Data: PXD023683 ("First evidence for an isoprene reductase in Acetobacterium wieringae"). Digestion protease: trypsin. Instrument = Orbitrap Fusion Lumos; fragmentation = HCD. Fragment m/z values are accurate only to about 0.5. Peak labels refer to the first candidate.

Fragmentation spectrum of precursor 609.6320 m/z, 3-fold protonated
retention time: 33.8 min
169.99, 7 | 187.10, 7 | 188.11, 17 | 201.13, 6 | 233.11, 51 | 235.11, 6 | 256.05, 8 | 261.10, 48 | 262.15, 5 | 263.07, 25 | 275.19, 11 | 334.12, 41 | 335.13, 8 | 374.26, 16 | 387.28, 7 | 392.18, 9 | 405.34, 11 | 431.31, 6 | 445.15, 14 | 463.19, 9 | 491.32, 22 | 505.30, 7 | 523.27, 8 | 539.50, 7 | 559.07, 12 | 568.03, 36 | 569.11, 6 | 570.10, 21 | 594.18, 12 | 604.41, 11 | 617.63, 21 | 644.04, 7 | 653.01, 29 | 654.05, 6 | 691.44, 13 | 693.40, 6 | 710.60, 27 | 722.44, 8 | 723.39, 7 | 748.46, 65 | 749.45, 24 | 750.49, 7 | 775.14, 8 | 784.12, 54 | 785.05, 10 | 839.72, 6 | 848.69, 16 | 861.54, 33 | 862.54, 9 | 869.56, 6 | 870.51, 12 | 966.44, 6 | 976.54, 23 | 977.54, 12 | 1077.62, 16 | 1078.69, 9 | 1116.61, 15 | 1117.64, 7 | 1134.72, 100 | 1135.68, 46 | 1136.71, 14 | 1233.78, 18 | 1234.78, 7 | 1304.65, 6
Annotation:
ion	m/z
y2 +KK	275.19
y4 +SE	491.32
y5 +I	604.41
y6 +S	691.44
y7 +G	748.46
y8 +L	861.54
y8++	431.31
y9 +D	976.54
y10 +T	1077.62
y10++	539.50
y11 +G	1134.72
y11++	568.03
y12 +V	1233.78
y12++	617.63
y13 +A	1304.65
y13++	653.01
y14++ +D	710.60
y15++ +F	784.12
y16++ +E	848.69
b2 +ME	261.10
b4 +FD	523.27
b5 +A	594.18
b6 +V	693.40
b9 +GTD	966.44
y3-NH3	387.28
y11-H2O	1116.61
y11-H2O++	559.07
y13-H2O++	644.04
b4-H2O	505.30
a2	233.11
a7	722.44
y7 isotope	749.45
y8 isotope	862.54
y9 isotope	977.54
y10 isotope	1078.69
y11 isotope	1135.68
y12 isotope	1234.78
Peptide: MEFDAVGTDLGSISEKK, probability 0.99
PTMs: none
Monoisotopic mass: 1825.8768 Da
Error: -1.4 ppm
Explained intensity: 73%
Measured neutral mass: 1825.874 Da
Order taken from the database: S14-E15